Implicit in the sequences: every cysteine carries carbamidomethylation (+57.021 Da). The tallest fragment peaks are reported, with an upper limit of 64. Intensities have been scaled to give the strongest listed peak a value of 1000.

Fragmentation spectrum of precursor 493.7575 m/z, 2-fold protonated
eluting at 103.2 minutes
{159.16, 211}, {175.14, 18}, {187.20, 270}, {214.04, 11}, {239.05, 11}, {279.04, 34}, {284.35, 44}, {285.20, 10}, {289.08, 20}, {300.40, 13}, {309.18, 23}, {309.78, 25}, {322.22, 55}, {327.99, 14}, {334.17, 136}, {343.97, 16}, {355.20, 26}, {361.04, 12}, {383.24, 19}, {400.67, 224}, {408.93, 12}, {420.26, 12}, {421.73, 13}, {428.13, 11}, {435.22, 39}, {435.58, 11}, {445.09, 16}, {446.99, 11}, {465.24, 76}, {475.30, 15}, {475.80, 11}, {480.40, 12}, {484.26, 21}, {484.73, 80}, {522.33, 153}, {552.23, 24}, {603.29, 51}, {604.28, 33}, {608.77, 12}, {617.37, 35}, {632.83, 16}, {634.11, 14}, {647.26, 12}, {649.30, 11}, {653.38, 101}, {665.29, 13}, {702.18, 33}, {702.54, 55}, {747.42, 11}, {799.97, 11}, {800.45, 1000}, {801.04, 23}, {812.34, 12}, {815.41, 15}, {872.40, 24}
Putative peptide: SVFMSLFR
Chance of being right: 0.99
Other candidates: n/a
Modified residues: none
Formula: C46H71N11O11S
Error: -5.1 ppm
Explained intensity: 74%
Bond coverage: 5 of 7
Neutral mass: 985.500 Da
Peak identities:
159.16 a(2)
187.20 b(2)
322.22 y(2)
334.17 b(3)
400.67 y(6)++
435.22 y(3)
465.24 b(4)
484.73 precursor-H2O++
522.33 y(4)
552.23 b(5)
653.38 y(5)
800.45 y(6)

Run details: Species sampled: Prymnesium parvum. The digesting enzyme was trypsin. Setup: Orbitrap Fusion, CID. The fragment scans are low resolution (about ±0.5 m/z).